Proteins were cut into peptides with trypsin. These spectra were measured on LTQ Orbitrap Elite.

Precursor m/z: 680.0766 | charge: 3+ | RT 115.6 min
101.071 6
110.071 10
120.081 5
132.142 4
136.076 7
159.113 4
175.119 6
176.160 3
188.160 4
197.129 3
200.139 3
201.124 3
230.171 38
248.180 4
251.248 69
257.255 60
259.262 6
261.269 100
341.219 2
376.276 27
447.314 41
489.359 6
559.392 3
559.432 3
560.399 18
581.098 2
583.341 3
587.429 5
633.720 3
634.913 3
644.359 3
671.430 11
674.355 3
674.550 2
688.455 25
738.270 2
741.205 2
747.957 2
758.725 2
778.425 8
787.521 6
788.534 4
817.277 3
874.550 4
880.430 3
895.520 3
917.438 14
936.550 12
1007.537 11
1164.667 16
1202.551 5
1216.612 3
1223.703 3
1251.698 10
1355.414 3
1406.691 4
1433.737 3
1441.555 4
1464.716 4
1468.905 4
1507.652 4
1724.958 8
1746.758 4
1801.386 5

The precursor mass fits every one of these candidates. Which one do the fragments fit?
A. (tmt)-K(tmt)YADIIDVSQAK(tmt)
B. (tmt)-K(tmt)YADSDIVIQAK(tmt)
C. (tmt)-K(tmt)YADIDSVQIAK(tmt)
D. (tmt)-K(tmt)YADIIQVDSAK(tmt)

Best fit: C
The number of matched b and y ions is 4 for A, 7 for B, 10 for C and 4 for D.

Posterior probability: 99%
Peaks accounted for: y_1 = 376.276, y_2 = 447.314, y_3 = 560.399, y_4 = 688.455, y_5 = 787.521, y_6 = 874.550, b_1 = 587.429, b_4 = 936.550, b_6 = 1164.667, b_7 = 1251.698, y_4-17 = 671.430, a_1 = 559.432, a_7 = 1223.703, internal VQI = 341.219, imm Q = 101.071, imm Y = 136.076, intact tag = 230.171